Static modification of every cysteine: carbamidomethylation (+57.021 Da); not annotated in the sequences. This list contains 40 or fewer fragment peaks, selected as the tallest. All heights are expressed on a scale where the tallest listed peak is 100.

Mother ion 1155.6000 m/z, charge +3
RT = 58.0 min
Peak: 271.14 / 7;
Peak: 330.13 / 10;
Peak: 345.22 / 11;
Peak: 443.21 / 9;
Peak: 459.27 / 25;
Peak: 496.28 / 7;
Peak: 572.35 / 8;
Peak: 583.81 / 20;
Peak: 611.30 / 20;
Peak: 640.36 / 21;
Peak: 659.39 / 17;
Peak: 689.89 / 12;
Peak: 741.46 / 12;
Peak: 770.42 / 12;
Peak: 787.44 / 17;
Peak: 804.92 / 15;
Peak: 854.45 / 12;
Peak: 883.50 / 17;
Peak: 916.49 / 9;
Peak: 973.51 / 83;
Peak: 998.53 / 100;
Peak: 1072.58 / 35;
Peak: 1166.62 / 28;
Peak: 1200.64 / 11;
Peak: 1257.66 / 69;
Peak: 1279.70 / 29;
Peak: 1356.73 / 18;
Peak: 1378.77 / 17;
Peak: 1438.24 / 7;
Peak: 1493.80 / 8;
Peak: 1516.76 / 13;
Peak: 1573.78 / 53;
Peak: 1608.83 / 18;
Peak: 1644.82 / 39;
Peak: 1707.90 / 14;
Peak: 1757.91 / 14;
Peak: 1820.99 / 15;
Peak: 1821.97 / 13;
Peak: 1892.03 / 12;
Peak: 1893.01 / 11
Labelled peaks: internal VDD 330.13, y3 345.22, internal LVDD 443.21, y4 459.27, internal PALVD 496.28, y5 572.35, b11++ 583.81, internal PALVDD 611.30, b12++ 640.36, y6 659.39, b13++ 689.89, b7 770.42, y7 787.44, b15++ 804.92, b16++ 854.45, b8 883.50, y8 916.49, y9 973.51, b9 998.53, y10 1072.58, b11 1166.62, y11 1200.64, y12 1257.66, b12 1279.70, y13 1356.73, b13 1378.77, b14 1493.80, y14 1516.76, y15 1573.78, b15 1608.83, y16 1644.82, b16 1707.90, y17 1757.91, b17 1820.99, b18 1892.03
Candidate: ALVTRNDLDPALVDDVIAGCVGQVGEQSLNIGR
How sure: very strong, 99%
Modified residues: only the fixed ones | Chemical formula: C146H246N44O51S | Cleavages seen: 23 of 32 | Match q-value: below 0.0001 | Protein match: 3-ketoacyl-CoA thiolase (Thiolase I, acetyl-CoA transferase) (fadA, Q0RG14) | Species: Frankia alni | Observed mass: 3463.778 Da | Residues the ladder does not order: A1-D7, P10-A11, I31-R33

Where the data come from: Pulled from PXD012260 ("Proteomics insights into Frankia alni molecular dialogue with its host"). Species: Frankia alni ACN14a. Sample conditions: strain: ACN14a. Proteins were digested with trypsin. Instrument | Q Exactive.